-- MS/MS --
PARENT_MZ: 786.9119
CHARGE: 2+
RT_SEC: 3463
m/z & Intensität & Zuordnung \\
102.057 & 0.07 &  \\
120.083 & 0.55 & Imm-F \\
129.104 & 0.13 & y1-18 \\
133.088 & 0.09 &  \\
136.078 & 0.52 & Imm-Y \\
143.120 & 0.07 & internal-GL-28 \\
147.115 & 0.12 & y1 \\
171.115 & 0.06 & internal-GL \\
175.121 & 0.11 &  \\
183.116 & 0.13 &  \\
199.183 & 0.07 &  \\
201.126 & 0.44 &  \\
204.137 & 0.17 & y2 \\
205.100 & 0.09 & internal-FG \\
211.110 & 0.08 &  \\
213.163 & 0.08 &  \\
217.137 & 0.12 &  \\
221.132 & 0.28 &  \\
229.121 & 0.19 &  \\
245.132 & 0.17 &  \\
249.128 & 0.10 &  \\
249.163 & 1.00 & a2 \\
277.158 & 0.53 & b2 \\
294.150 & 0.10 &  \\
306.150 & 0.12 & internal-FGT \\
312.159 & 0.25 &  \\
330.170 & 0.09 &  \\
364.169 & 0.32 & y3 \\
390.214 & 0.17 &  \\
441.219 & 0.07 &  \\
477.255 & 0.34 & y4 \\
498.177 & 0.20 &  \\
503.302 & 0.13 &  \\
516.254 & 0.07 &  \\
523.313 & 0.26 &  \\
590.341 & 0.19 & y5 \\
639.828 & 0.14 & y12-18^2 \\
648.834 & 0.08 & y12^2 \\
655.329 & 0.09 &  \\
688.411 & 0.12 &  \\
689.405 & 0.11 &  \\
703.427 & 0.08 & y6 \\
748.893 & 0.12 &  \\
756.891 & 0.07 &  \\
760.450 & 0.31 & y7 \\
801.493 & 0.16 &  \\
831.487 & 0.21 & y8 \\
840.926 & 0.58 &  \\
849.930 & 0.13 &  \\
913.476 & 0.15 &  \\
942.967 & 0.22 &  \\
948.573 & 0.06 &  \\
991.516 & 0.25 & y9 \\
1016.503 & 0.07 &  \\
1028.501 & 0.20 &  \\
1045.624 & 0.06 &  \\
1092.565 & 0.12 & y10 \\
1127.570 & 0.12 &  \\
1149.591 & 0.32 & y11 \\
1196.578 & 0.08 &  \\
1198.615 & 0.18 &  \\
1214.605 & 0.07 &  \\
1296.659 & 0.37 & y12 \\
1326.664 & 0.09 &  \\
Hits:
1. YIFGTC(cam)AGLILC(cam)GK (prob. 0.99)
Mods: carbamidomethylation on C6 and carbamidomethylation on C12 | Mass error: +16.0 ppm | Share of listed intensity explained: 51% | Bond coverage: 12 of 13 | Taxon: Carnobacterium maltaromaticum | Measured neutral mass: 1571.809 Da

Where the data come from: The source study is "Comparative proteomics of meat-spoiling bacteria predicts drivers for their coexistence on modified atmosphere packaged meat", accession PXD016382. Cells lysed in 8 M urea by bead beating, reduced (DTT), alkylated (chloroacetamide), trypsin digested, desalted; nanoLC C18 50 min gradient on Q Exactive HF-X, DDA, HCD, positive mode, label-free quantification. The sample: material: bacterial cells; medium: meat simulation medium; time: exponential growth phase. The digest was prepared with trypsin. Spectra were recorded on Q Exactive HF-X using HCD fragmentation.